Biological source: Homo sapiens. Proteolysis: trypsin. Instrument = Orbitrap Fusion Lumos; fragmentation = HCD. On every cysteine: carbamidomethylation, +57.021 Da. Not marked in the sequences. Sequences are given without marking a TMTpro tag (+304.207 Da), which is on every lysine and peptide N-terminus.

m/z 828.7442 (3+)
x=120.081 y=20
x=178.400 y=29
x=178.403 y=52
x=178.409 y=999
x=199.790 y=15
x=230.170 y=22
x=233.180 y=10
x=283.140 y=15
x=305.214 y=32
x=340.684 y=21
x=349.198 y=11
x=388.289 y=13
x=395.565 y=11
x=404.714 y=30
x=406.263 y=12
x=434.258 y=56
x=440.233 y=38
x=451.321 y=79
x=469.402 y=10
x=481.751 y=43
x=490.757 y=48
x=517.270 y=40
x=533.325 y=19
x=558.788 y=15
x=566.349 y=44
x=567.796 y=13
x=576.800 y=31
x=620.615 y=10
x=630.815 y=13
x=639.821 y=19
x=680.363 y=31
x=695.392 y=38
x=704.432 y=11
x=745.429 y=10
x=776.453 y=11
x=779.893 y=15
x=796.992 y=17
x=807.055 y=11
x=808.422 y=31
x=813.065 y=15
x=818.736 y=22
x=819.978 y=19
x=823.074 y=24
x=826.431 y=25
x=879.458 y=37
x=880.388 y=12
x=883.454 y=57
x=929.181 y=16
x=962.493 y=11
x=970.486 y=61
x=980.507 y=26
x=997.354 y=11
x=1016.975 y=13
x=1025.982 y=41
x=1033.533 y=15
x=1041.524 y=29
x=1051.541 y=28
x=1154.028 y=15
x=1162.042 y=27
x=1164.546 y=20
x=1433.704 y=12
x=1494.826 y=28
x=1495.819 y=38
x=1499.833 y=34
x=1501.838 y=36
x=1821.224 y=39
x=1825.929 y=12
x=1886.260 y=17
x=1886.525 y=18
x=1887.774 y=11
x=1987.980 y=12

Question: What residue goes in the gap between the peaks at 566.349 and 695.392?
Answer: The gap amounts to 129.043; the matching residue is glutamate (E) at residue mass 129.043.

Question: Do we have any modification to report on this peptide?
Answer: Yes. To be listed: oxidation on M3.

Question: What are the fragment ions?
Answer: y1 +K 451.321, y2 +D 566.349, y3 +E 695.392, y4 +M 826.431, y5 +G 883.454, y6 +S 970.486, y7 +A 1041.524, y11 1433.704, b1 +E 434.258, b2 +V 533.325, b3 +M(+15.99) 680.363, b4 +Q 808.422, b5 +A 879.458, b6 +T 980.507, b7 +A 1051.541, y4-H2O^2+ 404.714, b6-H2O 962.493, b7-H2O 1033.533, a1 406.263, precursor-NH3^3+ 823.074, immonium F 120.081, tag ion 305.214

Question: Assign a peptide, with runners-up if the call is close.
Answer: EVM(+15.99)QATATSGFASGMEDK
Match probability: 99%